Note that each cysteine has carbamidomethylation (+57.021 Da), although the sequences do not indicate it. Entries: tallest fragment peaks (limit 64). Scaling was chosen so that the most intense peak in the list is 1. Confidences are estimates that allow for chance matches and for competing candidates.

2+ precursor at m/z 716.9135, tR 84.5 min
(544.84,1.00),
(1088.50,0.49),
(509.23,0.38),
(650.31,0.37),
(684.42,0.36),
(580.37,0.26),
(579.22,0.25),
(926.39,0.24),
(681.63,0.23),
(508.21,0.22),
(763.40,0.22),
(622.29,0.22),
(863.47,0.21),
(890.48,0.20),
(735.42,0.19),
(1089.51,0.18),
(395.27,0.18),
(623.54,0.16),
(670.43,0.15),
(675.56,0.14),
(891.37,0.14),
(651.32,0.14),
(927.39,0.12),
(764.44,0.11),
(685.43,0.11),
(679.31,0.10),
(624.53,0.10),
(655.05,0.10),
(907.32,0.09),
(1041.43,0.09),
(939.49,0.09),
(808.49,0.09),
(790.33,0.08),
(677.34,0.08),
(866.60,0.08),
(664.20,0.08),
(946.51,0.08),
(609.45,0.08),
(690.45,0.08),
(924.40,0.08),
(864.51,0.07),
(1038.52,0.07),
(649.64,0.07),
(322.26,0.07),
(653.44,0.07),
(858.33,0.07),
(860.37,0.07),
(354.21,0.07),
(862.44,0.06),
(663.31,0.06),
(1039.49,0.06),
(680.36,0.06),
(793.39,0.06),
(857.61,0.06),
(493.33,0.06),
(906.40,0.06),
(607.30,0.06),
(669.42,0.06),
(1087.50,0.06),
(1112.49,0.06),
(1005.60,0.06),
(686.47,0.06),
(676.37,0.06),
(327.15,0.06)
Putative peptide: SVSAPQQIINPIR[Label:13C(6)15N(4)] (confidence 99%)
Modified residues: a heavy SILAC label on R13
Molecular formula: C56[13C]6H107N15[15N]4O19
Mass error: +3.6 ppm
Share of listed intensity explained: 39%
Bonds covered: 7 of 12
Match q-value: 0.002
Fragment matches:
327.15,b4-H2O
395.27,y3
509.23,y4
544.84,y9(2+)
580.37,y10(2+)
622.29,y5
735.42,y6
793.39,b8-H2O
863.47,y7
864.51,y7 iso1
906.40,b9-H2O
924.40,b9
1038.52,b10
1088.50,y9
1089.51,y9 iso1

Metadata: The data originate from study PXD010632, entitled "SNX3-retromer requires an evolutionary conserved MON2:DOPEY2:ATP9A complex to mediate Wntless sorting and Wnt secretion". This one is from Homo sapiens. Experimental condition: strain: RPE-1; material: cell lysate; extract: GFP nanotrap immunoprecipitation; silac channels: GFP (light), GFP-SNX3 (medium), GFP-SNX12 (heavy). Proteins were proteolysed with trypsin. Acquisition: CID on LTQ Orbitrap Velos. The fragment scans are low resolution (about ±0.5 m/z).